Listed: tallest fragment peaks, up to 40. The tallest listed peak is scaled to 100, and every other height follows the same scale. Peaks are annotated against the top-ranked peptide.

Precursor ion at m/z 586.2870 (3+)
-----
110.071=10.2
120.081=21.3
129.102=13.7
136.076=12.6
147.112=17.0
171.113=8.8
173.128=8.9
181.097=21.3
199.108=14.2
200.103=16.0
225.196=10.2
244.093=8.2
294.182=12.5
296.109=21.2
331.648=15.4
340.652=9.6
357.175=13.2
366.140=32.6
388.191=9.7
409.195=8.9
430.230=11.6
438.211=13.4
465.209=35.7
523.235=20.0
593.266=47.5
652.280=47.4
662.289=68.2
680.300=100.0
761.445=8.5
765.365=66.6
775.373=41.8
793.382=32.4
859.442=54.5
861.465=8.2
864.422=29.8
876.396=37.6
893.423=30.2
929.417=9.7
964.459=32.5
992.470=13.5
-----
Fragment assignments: {"immonium H": 110.071, "y1-H2O": 129.102, "y1": 147.112, "AQ internal": 200.103, "EN internal": 244.093, "y2": 296.109, "b6-H2O^2": 331.648, "b6^2": 340.652, "LEN internal": 357.175, "b3": 366.140, "b7-H2O^2": 388.191, "y3": 409.195, "y7-H2O^2": 438.211, "b4": 465.209, "y4": 523.235, "b5": 593.266, "y5": 652.280, "b6-H2O": 662.289, "b6": 680.300, "y6": 765.365, "b7-H2O": 775.373, "b7": 793.382, "b8": 864.422, "y7-NH3": 876.396, "y7": 893.423, "y8": 964.459, "b9": 992.470}
Candidate peptides: {"(ac)-ADHVQSLAQLENLC(mmts)K": "99%"}
Bond coverage: 12 of 14
Measured neutral mass: 1755.839 Da
Residues the ladder does not order: A1-H3

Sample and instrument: Taxonomy: Rattus norvegicus. The study asks how a spontaneous nonsense mutation in the Tuft1 gene, found in the BXH6 recombinant inbred rat strain, affects glucose and lipid metabolism. Liver proteomes of four wild-type and four Tuft1 mutant BXH6 rats were compared by label-free DDA proteomics. The sample: strain: BXH6 recombinant inbred; material: liver; genotype: wild type. The proteins underwent trypsin digestion. Spectra from Orbitrap Exploris 480, fragmentation method HCD.